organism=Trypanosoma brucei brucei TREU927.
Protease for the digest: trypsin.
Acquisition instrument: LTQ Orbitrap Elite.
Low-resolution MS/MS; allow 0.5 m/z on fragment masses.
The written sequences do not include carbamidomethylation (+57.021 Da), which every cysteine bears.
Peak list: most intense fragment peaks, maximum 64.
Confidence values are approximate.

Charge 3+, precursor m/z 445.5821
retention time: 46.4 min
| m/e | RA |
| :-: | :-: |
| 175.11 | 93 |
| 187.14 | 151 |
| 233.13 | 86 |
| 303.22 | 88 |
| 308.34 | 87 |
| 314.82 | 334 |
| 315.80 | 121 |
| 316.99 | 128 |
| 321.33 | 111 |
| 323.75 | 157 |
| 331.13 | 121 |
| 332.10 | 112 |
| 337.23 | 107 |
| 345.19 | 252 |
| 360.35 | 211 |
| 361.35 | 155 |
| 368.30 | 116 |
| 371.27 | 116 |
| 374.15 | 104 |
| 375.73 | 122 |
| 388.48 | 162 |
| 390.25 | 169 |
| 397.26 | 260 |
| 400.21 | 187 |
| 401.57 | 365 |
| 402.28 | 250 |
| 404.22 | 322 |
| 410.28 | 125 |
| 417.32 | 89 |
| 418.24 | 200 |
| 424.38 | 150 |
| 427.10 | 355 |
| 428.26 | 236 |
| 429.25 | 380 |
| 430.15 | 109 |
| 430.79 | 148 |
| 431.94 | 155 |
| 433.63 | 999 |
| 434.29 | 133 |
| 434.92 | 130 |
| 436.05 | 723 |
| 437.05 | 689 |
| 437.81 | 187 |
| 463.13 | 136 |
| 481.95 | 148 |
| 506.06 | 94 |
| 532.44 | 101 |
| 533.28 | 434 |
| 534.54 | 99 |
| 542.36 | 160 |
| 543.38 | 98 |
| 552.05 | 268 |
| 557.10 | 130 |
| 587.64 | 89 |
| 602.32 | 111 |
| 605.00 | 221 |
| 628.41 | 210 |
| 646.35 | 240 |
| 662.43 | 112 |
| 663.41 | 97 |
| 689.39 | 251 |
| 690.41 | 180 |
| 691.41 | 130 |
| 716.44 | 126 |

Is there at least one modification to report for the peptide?
No, nothing to report.

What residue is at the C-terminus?
R, arginine.

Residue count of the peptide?
The peptide has 11 residues.

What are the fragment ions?
175.11	y1
187.14	a2
303.22	y2
323.75	y5^2
345.19	b6^2
397.26	y6^2
401.57	b7^2
404.22	y3
429.25	b4
430.15	b4+i
533.28	y4
542.36	b5
646.35	y5
689.39	b6

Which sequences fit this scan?
1. LTDVIFLETQR - 0.99